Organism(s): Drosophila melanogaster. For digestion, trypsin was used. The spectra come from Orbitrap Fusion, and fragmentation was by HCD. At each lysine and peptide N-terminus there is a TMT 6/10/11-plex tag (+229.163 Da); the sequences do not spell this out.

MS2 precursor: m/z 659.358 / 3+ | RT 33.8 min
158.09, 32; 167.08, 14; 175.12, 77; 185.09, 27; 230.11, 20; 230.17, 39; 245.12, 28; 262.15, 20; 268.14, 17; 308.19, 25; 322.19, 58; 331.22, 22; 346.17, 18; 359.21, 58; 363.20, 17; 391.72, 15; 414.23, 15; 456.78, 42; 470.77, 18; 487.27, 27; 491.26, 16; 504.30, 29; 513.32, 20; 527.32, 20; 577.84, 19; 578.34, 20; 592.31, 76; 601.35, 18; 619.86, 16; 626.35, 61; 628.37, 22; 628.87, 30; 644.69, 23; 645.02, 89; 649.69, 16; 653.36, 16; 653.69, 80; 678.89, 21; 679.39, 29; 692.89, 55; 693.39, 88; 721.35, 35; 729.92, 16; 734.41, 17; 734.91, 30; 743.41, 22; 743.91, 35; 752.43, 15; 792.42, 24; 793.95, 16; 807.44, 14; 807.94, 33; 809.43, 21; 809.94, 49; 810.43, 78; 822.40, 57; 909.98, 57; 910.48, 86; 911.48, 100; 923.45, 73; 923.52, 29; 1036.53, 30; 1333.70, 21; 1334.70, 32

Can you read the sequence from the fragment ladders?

The uncharged mass of the precursor at m/z 659.358 (3+) is 1975.052 Da.

The y-ion series, read from the C-terminus, with a start of 19.018 (water plus a proton):
y1 175.12: +156.10 = R
y2 262.15: +87.03 = S
y3 363.20: +101.05 = T
y4 491.26: +128.06 = Q
y5 592.31: +101.05 = T
y6 721.35: +129.04 = E
y7 822.40: +101.05 = T
y8 923.45: +101.05 = T
y9 1036.53: +113.08 = L/I
y 1333.70: +297.17 = a gap, left open
MH+ - last y ion: 642.36 = a gap, left open

For the b series, read from the N-terminus and start from a proton (1.007):
b1 359.21: +358.20 = E with the terminal +229.16
b2 487.27: +128.06 = Q

The complement of y 1333.70 lies 156.10 from b 487.27: R

These singly charged ions give only part of the sequence: EQR[297.17 Da]LTTETQTSR. Any L could be I.

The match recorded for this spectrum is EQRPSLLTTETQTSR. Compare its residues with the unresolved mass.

- PSL: calculated 297.169, observed 297.17
Peptide mass: 1975.054 Da (calculated).

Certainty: confident, 99%
Explained peaks: {"158.09": "y1-17", "167.08": "int. PS-18", "175.12": "y1", "185.09": "int. PS", "230.11": "int. TQ", "230.17": "whole tag", "245.12": "y2-17", "262.15": "y2", "322.19": "b3(2+)", "331.22": "a1", "346.17": "y3-17", "359.21": "b1", "363.20": "y3", "414.23": "b5(2+)", "470.77": "b6(2+)", "487.27": "b2", "491.26": "y4", "527.32": "b7(2+)", "577.84": "b8(2+)", "578.34": "b8(2+)+i", "592.31": "y5", "626.35": "b3-17", "628.37": "b9(2+)", "628.87": "b9(2+)+i", "653.36": "prec-18(3+)", "692.89": "b10(2+)", "693.39": "b10(2+)+i", "721.35": "y6", "734.41": "b11-18(2+)", "734.91": "b11-18(2+)+i", "743.41": "b11(2+)", "743.91": "b11(2+)+i", "807.44": "b12(2+)", "809.43": "y14(2+)", "810.43": "b5-17", "822.40": "y7", "923.45": "y8", "923.52": "b6-17", "1036.53": "y9", "1333.70": "y12", "1334.70": "y12+i"}